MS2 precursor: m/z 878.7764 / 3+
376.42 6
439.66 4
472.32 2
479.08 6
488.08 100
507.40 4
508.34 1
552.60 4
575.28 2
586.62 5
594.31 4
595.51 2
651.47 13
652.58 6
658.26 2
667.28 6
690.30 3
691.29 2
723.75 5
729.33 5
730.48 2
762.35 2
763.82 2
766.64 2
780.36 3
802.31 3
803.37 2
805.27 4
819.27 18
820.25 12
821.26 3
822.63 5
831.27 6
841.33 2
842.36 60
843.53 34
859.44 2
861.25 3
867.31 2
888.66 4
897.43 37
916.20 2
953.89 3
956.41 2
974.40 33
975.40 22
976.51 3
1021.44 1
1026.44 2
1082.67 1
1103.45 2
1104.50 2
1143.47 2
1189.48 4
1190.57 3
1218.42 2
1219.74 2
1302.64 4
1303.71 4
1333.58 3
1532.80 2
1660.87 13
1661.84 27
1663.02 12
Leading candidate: [+229.1629]-NQQEIPSYLNDEPPEGSMK[+229.1629]
Conf.: firm, 99%
Alternative assignments: none in contention
PTMs: a TMT 6/10/11-plex tag on the N-terminus and a TMT 6/10/11-plex tag on K19
Precursor mass error: +0.9 ppm
Bond coverage: 13 of 18
Species: Homo sapiens
Identified fragments:
y1: 376.42
y2: 507.40
y3: 594.31
y4: 651.47
y5: 780.36
y7: 974.40
y7^2+: 488.08
y8: 1103.45
y14^2+: 897.43
b2: 472.32
b4: 729.33
b5: 842.36
b7: 1026.44
b8: 1189.48
b9: 1302.64
b12: 1660.87
y2 M+1: 508.34
y4 M+1: 652.58
b4 M+1: 730.48
b5 M+1: 843.53
y7 M+1: 975.40
b8 M+1: 1190.57

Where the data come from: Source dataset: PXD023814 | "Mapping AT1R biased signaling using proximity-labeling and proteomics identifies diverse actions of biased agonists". Sample: Homo sapiens. Sample details: material: cells (streptavidin-enriched proximity-labeled proteins); genotype: doxycycline-inducible AT1R-APEX overexpression; extract: biotin-streptavidin enrichment; method: TMT multiplexed labeling, Orbitrap. Protease: trypsin. MS2 fragmentation method: CID. Fragment m/z values are accurate only to about 0.5.